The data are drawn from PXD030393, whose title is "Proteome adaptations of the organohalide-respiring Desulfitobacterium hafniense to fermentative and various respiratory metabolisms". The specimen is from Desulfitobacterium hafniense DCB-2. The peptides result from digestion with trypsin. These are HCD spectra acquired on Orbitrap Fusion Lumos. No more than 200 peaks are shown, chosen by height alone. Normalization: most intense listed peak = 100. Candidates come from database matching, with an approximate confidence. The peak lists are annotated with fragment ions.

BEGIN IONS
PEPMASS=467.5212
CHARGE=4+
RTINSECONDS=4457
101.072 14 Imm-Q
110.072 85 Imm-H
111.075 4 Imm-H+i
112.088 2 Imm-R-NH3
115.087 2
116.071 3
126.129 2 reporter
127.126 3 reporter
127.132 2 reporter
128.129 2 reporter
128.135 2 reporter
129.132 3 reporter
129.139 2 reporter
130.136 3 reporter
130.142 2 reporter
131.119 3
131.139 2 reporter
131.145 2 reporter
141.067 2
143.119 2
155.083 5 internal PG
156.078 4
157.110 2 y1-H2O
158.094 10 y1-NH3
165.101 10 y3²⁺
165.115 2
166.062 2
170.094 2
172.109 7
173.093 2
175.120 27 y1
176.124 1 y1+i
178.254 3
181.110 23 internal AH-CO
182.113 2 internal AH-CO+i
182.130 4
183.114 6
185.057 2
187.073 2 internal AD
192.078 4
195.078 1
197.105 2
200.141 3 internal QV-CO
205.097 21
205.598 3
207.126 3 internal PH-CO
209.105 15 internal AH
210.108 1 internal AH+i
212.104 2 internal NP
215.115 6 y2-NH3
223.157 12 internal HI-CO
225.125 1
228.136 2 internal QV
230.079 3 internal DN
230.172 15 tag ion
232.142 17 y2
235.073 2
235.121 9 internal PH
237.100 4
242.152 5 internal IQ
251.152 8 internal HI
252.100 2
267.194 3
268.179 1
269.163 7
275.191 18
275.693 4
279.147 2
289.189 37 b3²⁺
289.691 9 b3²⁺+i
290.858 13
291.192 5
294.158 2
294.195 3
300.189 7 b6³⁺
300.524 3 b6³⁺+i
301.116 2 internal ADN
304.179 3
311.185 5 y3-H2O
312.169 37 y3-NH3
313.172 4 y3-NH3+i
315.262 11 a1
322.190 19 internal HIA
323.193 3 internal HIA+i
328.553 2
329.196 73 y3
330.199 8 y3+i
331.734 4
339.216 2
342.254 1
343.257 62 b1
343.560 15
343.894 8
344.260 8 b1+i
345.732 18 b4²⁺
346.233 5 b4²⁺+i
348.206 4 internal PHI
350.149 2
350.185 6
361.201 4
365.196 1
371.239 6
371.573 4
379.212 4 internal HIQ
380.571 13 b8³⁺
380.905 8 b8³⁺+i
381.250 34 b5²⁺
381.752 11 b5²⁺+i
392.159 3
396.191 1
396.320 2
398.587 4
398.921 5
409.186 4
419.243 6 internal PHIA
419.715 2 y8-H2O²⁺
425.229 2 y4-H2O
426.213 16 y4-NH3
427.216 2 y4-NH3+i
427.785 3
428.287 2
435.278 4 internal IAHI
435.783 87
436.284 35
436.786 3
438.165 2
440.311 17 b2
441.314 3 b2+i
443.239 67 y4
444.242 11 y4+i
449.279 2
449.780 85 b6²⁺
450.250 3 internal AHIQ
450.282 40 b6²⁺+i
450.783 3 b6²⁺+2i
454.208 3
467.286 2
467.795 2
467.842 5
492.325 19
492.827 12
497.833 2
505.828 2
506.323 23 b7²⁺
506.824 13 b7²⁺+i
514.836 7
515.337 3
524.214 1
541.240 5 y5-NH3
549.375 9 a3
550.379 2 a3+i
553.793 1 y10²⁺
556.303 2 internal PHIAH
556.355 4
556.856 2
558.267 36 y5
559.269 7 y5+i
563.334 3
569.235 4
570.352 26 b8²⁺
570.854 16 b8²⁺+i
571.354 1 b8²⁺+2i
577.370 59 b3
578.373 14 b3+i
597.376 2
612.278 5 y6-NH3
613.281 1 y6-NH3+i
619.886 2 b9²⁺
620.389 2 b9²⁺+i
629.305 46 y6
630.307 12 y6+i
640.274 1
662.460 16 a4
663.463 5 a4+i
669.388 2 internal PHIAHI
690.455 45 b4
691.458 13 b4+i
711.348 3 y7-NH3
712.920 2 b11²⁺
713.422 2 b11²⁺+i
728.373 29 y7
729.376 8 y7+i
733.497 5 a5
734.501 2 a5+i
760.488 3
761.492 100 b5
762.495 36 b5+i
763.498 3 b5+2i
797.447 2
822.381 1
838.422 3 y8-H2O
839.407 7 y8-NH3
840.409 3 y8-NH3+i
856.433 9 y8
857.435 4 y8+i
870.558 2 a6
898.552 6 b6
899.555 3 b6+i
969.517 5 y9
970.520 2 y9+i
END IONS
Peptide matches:
  [TMT6plex]-LPHIAHIQVADNPGR [99%]
Modifications: a TMT 6/10/11-plex tag on the N-terminus; Precursor error: +6.9 ppm; Cleavages seen: 14 of 14; Observed mass: 1866.056 Da; Residues whose order the peaks leave open: none